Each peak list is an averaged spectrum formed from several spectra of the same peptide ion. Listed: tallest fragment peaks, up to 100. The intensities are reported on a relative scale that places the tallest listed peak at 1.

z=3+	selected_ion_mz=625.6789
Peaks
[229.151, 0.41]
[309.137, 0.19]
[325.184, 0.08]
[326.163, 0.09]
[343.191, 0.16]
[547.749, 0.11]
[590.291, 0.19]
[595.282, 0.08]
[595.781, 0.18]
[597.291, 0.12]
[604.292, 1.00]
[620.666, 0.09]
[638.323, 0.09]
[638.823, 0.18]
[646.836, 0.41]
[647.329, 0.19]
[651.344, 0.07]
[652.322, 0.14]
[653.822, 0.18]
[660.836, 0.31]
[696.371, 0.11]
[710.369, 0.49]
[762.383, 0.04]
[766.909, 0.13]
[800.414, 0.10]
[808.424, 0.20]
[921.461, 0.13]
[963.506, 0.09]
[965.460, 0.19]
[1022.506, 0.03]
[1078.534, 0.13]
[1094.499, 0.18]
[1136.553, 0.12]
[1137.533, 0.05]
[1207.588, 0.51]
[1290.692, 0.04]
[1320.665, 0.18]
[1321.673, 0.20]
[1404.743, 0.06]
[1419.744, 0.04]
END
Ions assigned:
229.15,y2 +PL
343.19,y3 +N
921.46,b8
1022.51,b9 +T
1136.55,b10 +N
1207.59,b11 +A
604.29,b11^2
1320.67,b12 +I
660.84,b12^2
1419.74,b13 +V
710.37,b13^2
766.91,b14^2 +L
325.18,y3-H2O
326.16,y3-NH3
808.42,y15-NH3^2
595.28,b11-H2O^2
595.78,b11-NH3^2
652.32,b12-NH3^2
1321.67,b12 isotope
Peptide candidates:
1) LEDAIEHLTNAIVLNPL (prob. 99%)
Elemental formula: C84H139N21O27
Intensity explained: 61%
Order not fixed by the main ion series: L1-L8, P16-L17

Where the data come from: Derived from Zea mays. MS/MS fragmentation: CID.